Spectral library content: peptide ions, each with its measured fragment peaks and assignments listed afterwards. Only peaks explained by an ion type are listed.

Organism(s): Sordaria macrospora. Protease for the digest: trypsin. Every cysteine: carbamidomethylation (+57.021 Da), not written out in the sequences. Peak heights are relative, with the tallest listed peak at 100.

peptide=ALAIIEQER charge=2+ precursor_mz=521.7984
84.045	5 (Imm-E-H2O)
86.097	95 (Imm-L/I)
101.071	5 (Imm-Q)
102.055	2 (Imm-E)
157.134	100 (a2)
158.092	5 (y1-NH3)
175.119	20 (y1)
185.128	94 (b2)
199.180	6 (int. II-CO)
227.175	1 (int. II)
256.166	54 (b3)
258.107	1 (int. EQ)
287.132	2 (y2-NH3)
298.211	4 (int. LAI)
304.160	1 (y2)
337.676	1 (y5++)
341.254	6 (a4)
369.249	10 (b4)
415.192	2 (y3-NH3)
432.221	17 (y3)
544.237	1 (y4-NH3)
561.262	35 (y4)
674.347	92 (y5)
787.432	37 (y6)
858.470	65 (y7)
Confidence: firm, 99%

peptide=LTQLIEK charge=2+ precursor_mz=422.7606
74.060	3 (Imm-T)
84.045	4 (Imm-E-H2O)
84.081	6 (Imm-K-NH3)
86.097	100 (Imm-L/I)
101.071	8 (Imm-Q)
102.056	3 (Imm-E)
129.102	13 (y1-H2O)
130.087	6 (y1-NH3)
147.113	11 (y1)
187.144	28 (a2)
197.128	4 (b2-H2O)
212.104	1 (int. TQ-H2O)
214.155	3 (int. QL-CO)
215.139	14 (b2)
227.176	2 (int. LI)
230.114	7 (int. TQ)
242.150	3 (int. QL)
258.145	8 (y2-H2O)
276.155	11 (y2)
306.691	5 (y5-H2O++)
325.188	4 (b3-H2O)
343.197	12 (b3)
355.236	3 (int. QLI)
389.240	12 (y3)
413.759	1 (p-H2O++)
438.271	1 (b4-H2O)
456.282	2 (b4)
502.324	13 (y4)
612.375	5 (y5-H2O)
613.353	13 (y5-NH3)
630.382	14 (y5)
731.427	16 (y6)
Confidence: firm, 99%